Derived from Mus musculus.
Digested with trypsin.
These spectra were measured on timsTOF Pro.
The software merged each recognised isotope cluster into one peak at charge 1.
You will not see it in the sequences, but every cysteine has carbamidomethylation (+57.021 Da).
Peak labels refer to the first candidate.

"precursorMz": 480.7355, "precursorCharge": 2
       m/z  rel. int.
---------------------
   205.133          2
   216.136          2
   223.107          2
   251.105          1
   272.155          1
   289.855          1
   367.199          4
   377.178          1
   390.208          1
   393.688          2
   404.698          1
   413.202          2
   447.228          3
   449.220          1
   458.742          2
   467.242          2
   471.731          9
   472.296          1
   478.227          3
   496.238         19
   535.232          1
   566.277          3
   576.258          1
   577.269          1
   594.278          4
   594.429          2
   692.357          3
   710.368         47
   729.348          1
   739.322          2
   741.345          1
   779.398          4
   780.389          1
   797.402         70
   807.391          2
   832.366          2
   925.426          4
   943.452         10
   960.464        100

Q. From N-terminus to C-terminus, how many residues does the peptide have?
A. A total of 7 residues.

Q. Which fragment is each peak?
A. [(367.199, "y3"), (496.238, "y4"), (710.368, "y5"), (797.402, "y6"), (251.105, "b2"), (594.278, "b4"), (478.227, "y4-H2O"), (692.357, "y5-H2O"), (779.398, "y6-H2O"), (780.389, "y6-NH3"), (447.228, "b3-H2O"), (576.258, "b4-H2O"), (739.322, "b5-H2O"), (223.107, "a2"), (471.731, "p-H2O^2"), (960.464, "p")]

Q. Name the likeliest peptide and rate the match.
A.
- YSK[+86.0368]EYGK [fairly confident]